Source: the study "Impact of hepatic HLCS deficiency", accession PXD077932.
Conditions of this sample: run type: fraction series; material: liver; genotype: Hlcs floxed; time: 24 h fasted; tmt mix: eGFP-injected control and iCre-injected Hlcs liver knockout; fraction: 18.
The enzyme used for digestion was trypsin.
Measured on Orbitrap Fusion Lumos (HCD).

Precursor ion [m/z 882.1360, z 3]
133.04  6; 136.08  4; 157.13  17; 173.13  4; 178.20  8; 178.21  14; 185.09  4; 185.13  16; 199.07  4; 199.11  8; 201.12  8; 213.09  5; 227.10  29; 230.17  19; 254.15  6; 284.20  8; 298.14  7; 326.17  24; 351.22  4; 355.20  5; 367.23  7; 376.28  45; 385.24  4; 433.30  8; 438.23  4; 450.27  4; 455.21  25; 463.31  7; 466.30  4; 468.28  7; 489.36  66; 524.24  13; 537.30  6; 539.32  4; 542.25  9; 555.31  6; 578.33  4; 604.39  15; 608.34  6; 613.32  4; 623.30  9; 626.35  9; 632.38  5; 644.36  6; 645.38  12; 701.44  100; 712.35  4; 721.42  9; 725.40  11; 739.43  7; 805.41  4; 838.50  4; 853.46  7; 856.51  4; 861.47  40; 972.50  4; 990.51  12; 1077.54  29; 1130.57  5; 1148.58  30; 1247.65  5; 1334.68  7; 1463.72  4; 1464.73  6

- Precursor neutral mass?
  2643.386 Da, the result of (m/z minus 1.00728) times 3.

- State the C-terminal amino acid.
  It is lysine (K).

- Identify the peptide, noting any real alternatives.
  AIVTTASLVPEVESVASEC[Carbamidomethyl]PDLK[TMT6plex] (prob. 99%)

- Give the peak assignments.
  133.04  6 [imm C(cam)]; 136.08  4 [n/a]; 157.13  17 [a2]; 173.13  4 [int(VT-CO)]; 178.20  8 [n/a]; 178.21  14 [n/a]; 185.09  4 [int(PD-CO)]; 185.13  16 [b2]; 199.07  4 [n/a]; 199.11  8 [int(PE-CO)]; 201.12  8 [int(VT)]; 213.09  5 [int(PD)]; 227.10  29 [int(PE)]; 230.17  19 [intact tag]; 254.15  6 [n/a]; 284.20  8 [b3]; 298.14  7 [n/a]; 326.17  24 [int(VPE)]; 351.22  4 [y4++]; 355.20  5 [n/a]; 367.23  7 [b4-H2O]; 376.28  45 [y1]; 385.24  4 [b4]; 433.30  8 [n/a]; 438.23  4 [n/a]; 450.27  4 [n/a]; 455.21  25 [int(PEVE)]; 463.31  7 [n/a]; 466.30  4 [n/a]; 468.28  7 [b5-H2O]; 489.36  66 [y2]; 524.24  13 [n/a]; 537.30  6 [n/a]; 539.32  4 [b6-H2O]; 542.25  9 [int(PEVES)]; 555.31  6 [n/a]; 578.33  4 [n/a]; 604.39  15 [y3]; 608.34  6 [n/a]; 613.32  4 [n/a]; 623.30  9 [n/a]; 626.35  9 [b7-H2O]; 632.38  5 [n/a]; 644.36  6 [b7]; 645.38  12 [n/a]; 701.44  100 [y4]; 712.35  4 [n/a]; 721.42  9 [n/a]; 725.40  11 [n/a]; 739.43  7 [b8-H2O]; 805.41  4 [n/a]; 838.50  4 [b9-H2O]; 853.46  7 [n/a]; 856.51  4 [b9]; 861.47  40 [y5]; 972.50  4 [y6-H2O]; 990.51  12 [y6]; 1077.54  29 [y7]; 1130.57  5 [n/a]; 1148.58  30 [y8]; 1247.65  5 [y9]; 1334.68  7 [y10]; 1463.72  4 [y11]; 1464.73  6 [y11 isotope]

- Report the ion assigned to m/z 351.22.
  The m/z 351.22 peak is y4++, meaning the last 4 residues (PDLK), charge 2+.

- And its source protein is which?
  Acyl-coenzyme A synthetase ACSM1, mitochondrial (Acsm1, Q91VA0), residues 157 to 179.

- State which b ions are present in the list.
  b2, b3, b4, b7 and b9.

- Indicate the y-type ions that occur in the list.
  y1, y2, y3, y4, y5, y6, y7, y8, y9, y10 and y11.